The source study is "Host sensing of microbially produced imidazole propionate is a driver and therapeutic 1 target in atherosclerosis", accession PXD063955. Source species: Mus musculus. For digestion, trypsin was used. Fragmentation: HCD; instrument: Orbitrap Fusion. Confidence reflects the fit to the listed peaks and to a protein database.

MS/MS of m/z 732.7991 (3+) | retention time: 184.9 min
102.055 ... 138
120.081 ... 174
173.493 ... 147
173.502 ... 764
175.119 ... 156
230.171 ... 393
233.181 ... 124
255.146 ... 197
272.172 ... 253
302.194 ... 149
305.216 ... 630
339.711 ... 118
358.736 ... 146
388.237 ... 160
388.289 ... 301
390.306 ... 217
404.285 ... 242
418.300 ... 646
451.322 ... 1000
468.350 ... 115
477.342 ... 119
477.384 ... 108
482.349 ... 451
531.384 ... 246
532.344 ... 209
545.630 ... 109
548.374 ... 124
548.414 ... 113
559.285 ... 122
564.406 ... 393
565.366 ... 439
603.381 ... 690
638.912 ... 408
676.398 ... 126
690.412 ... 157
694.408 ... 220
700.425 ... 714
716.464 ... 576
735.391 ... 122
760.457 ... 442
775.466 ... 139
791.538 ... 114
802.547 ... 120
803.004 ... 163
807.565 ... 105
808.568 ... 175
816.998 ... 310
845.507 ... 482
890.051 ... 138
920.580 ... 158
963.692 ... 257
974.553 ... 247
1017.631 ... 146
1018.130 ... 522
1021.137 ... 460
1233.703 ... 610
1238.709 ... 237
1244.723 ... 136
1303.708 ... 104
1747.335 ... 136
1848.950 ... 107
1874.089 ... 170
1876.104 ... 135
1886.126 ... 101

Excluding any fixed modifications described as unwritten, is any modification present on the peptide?
Yes. Modification entry: a TMTpro tag on the N-terminus, a TMTpro tag on K3 and a TMTpro tag on K11.

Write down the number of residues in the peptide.
The peptide is 11 residues long.

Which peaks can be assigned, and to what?
- y1 +K(+304.21), 451.322
- y2 +L, 564.406
- y4 +NL, 791.538
- y5 +E, 920.580
- y8 +PTD, 1233.703
- y10++ +LK(+304.21), 890.051
- b1 +(+304.21)-I, 418.300
- b2 +L, 531.384
- b3 +K(+304.21), 963.692
- b3++, 482.349
- b6++ +PTD, 638.912
- b8++ +EN, 760.457
- b9++ +L, 816.998
- a1, 390.306
- imm. E, 102.055
- whole tag, 305.216

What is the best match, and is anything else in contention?
(+304.21)-ILK(+304.21)PTDENLLK(+304.21)
Confidence in the match: 0.99

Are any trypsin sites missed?
The peptide contains none.

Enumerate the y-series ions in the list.
y1, y2, y4, y5, y8 and y10.

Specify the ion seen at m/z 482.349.
m/z 482.349 is assigned as b3++, that is, the first 3 residues (ILK), charge 2+.

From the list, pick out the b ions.
b1, b2, b3, b6, b8 and b9.